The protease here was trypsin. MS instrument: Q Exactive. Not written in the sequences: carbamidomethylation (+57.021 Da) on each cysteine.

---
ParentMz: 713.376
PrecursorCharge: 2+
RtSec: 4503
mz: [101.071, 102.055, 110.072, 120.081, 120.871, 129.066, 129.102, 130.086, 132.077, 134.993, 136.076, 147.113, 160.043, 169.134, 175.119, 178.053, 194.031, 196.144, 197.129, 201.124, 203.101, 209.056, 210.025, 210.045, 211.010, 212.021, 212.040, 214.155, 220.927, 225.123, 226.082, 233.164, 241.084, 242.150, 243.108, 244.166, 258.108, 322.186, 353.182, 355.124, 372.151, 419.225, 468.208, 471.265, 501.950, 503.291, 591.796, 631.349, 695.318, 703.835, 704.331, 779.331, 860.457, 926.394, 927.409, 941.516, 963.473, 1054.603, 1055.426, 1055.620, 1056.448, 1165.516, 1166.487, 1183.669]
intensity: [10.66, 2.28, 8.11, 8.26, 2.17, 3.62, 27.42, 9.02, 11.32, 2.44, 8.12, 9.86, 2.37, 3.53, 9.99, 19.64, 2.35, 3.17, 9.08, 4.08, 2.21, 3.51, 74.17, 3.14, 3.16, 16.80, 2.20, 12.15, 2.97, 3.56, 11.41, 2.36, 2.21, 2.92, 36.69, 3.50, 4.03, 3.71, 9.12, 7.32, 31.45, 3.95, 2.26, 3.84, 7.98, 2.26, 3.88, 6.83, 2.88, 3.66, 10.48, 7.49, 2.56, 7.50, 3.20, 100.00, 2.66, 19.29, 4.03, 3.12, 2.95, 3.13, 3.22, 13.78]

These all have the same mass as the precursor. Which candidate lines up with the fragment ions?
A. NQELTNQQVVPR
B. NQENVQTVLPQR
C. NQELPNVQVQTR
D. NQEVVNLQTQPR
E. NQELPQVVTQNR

C, namely NQELPNVQVQTR. How many b and y ions match? 6 for A, 4 for B, 8 for C, 4 for D and 6 for E.

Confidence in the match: near certain
Peak annotations: immonium Q = 101.071 | immonium E = 102.055 | y1 = 175.119 | b2-NH3 = 226.082 | b2 = 243.108 | b3-NH3 = 355.124 | b3 = 372.151 | b4-NH3 = 468.208 | y8++ = 471.265 | y4 = 503.291 | y5 = 631.349 | y8 = 941.516 | y9 = 1054.603